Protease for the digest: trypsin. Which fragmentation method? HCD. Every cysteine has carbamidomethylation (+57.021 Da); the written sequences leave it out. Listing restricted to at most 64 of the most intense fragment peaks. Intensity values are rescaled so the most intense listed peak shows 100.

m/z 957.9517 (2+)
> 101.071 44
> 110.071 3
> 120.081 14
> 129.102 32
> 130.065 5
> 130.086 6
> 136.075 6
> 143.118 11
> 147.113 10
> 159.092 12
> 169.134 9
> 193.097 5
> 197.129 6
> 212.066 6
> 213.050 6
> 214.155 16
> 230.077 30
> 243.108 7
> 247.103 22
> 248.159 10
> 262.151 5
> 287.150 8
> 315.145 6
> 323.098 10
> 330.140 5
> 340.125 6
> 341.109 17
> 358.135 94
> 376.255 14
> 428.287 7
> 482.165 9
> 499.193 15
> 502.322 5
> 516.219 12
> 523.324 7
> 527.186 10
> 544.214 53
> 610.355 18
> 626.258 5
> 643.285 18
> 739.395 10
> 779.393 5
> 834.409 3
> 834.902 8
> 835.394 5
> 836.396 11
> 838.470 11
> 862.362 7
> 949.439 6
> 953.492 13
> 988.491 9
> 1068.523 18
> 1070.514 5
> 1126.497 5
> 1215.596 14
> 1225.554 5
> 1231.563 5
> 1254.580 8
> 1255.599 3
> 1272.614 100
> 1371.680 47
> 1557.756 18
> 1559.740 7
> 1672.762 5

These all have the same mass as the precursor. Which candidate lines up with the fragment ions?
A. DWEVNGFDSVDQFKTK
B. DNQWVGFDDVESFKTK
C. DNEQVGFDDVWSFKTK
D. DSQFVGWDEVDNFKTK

Answer: B
b and y ions that find a matching peak: 4 for A, 17 for B, 7 for C and 4 for D.

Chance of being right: 99%
Peak labels:
| m/z | ion |
|---|---|
| 1272.614 | y11 |
| 358.135 | b3 |
| 544.214 | b4 |
| 1371.680 | y12 |
| 101.071 | immonium Q |
| 129.102 | y1-H2O |
| 230.077 | b2 |
| 1557.756 | y13 |
| 1068.523 | y9 |
| 643.285 | b5 |
| 610.355 | y5 |
| 341.109 | b3-NH3 |
| 120.081 | immonium F |
| 376.255 | y3 |
| 1215.596 | y10 |
| 953.492 | y8 |
| 516.219 | a4 |
| 159.092 | immonium W |
| 838.470 | y7 |
| 248.159 | y2 |
| 527.186 | b4-NH3 |
| 739.395 | y6 |
| 147.113 | y1 |
| 287.150 | QW-CO internal |
| 834.902 | y14-NH3^2 |
| 243.108 | NQ internal |
| 523.324 | y4 |
| 315.145 | QW internal |
| 130.086 | y1-NH3 |
| 340.125 | b3-H2O |
| 213.050 | b2-NH3 |
| 949.439 | precursor-NH3^2 |
| 212.066 | b2-H2O |
| 330.140 | a3 |
| 626.258 | b5-NH3 |
| 834.409 | y14-H2O^2 |